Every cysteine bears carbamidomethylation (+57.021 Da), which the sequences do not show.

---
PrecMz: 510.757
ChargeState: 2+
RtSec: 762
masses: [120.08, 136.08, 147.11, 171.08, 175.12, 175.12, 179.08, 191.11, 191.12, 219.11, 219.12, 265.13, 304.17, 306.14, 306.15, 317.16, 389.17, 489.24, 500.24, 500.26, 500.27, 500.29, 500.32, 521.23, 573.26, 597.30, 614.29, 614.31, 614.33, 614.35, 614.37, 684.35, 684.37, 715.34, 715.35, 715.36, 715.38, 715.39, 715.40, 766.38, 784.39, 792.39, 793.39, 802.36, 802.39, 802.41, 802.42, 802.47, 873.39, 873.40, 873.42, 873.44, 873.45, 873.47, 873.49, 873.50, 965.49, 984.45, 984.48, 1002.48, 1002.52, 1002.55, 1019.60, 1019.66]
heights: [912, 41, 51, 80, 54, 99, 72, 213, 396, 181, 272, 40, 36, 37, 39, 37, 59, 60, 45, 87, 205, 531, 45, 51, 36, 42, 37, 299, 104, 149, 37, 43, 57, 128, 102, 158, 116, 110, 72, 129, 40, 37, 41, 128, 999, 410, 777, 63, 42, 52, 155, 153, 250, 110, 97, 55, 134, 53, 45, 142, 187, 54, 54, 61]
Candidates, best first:
  FASTNPVER (0.99)
Modifications: none
Chemical formula: C44H69N13O15
Share of listed intensity explained: 28%
Protein match: Trigger factor (tig, A0ABM9GT18)
Location: 149-157
Observed mass: 1019.499 Da
Order taken from the database: P6-V7, E8-R9
Ions assigned: 120.08 Imm-F; 219.11 b2; 304.17 y2; 306.14 b3; 389.17 b4-18; 500.29 y4; 521.23 b5; 597.30 y5-17; 614.33 y5; 715.38 y6; 784.39 y7-18; 802.41 y7; 873.44 y8

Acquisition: The biological source of the sample is Streptomyces globisporus. Digest: trypsin. The data come from TripleTOF 5600.